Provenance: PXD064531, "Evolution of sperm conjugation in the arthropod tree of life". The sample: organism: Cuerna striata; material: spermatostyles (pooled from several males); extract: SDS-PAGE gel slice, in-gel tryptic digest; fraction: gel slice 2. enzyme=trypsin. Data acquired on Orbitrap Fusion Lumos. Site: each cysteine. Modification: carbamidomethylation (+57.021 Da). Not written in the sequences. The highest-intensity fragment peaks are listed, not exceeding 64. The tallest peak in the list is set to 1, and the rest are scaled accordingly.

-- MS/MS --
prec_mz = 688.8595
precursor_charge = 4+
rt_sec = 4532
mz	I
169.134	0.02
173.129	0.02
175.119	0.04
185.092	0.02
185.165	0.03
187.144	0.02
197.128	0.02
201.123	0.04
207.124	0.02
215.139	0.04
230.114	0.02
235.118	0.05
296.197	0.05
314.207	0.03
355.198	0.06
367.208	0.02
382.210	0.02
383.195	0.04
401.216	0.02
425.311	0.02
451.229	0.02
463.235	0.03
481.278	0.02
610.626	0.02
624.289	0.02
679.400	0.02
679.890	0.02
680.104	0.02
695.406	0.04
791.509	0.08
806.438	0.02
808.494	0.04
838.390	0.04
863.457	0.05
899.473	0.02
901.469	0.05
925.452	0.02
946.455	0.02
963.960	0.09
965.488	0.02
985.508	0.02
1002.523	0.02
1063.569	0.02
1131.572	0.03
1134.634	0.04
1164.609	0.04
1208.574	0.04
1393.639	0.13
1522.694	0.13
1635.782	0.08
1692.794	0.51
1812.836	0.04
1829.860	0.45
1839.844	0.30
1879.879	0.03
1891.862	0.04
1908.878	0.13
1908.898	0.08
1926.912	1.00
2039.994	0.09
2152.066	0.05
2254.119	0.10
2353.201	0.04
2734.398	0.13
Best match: QTGLVTLLPHGLEGQGPEHSSGRPER (confidence 99%)
Modifications: none | Mass error: +1.3 ppm | Observed mass: 2751.409 Da
Peak labels: 1926.91 y18, 1692.79 y16, 1829.86 y17, 1522.69 y14, 1393.64 y13, 2254.12 y21, 2039.99 y19, 963.96 y18(2+), 1908.90 y18-H2O, 1635.78 y15, 296.20 int. LVT-H2O, 235.12 int. PH, 215.14 int. TL, 838.39 y16-NH3(2+), 1812.84 y17-NH3, 808.49 b8-H2O, 175.12 y1, 383.20 b4-NH3, 2353.20 y22, 695.41 b7-H2O, 201.12 int. VT, 1208.57 y11, 463.24 y8(2+), 314.21 int. LVT, 925.45 y8, 187.14 int. TL-CO, 230.11 b2, 173.13 int. VT-CO, 197.13 int. TL-H2O, 610.63 y17(3+), 401.22 y3, 481.28 b5-H2O, 207.12 int. PH-CO, 382.21 b4-H2O